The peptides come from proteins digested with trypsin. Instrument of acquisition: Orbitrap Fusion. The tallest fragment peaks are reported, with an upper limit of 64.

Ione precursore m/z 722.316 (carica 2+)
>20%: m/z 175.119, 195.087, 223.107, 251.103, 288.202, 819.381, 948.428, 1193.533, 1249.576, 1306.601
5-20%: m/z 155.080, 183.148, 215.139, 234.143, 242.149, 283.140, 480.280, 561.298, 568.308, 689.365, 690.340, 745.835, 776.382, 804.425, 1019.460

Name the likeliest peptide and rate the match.
#1 SYSSAEEEASDLR: secure, 99%

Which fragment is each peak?
175.12 is y1; 223.11 is a2; 251.10 is b2; 288.20 is y2; 561.30 is y5; 690.34 is y6; 819.38 is y7; 948.43 is y8; 1019.46 is y9; 1193.53 is y11

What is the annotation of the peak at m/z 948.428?
m/z 948.428 is labelled y8, which refers to the last 8 residues (EEEASDLR), charge 1+.

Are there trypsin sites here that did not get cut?
No missed cleavages.